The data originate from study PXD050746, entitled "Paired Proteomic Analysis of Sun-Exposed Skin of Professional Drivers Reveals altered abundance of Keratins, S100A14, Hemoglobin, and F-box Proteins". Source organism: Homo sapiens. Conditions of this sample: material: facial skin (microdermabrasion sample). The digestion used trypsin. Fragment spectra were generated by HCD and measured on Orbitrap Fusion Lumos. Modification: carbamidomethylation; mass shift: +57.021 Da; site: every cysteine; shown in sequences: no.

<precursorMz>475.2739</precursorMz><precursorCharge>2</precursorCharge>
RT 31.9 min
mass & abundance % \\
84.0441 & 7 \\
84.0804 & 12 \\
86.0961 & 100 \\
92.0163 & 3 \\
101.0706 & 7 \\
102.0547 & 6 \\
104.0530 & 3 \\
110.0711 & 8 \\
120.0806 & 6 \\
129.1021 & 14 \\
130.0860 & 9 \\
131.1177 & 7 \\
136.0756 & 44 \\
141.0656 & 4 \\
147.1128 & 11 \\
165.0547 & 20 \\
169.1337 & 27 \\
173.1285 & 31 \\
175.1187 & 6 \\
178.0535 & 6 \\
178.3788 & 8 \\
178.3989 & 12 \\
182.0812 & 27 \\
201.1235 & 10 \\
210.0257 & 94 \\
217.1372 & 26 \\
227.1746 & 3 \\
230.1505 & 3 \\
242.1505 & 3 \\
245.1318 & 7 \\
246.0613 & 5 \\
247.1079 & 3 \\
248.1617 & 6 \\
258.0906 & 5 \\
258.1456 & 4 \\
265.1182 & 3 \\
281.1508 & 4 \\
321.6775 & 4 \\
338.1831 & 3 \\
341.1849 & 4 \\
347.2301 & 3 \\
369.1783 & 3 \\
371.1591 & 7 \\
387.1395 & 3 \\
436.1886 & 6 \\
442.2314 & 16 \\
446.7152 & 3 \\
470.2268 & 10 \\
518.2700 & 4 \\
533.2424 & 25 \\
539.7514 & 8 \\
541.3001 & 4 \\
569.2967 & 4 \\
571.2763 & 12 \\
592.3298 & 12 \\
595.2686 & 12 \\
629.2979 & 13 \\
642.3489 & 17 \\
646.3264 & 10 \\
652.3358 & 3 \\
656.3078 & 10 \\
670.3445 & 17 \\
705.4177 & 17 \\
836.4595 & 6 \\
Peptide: IMLSGTVTK (90%)
Modifications: none; Error: +1.9 ppm; Explained intensity: 30%; Precursor neutral mass: 948.533 Da; Cleavage: one end was not made by the enzyme
Annotated peaks: Imm-K-NH3 (84.0804); Imm-L/I (86.0961); Imm-M (104.0530); y1-H2O+ (129.1021); y1-NH3+ (130.0860); y1+ (147.1128); a2+ (217.1372); y2-H2O+ (230.1505); b2+ (245.1318); y2+ (248.1617); int LSG (258.1456); y3+ (347.2301); y6+ (592.3298); y7+ (705.4177); y8+ (836.4595)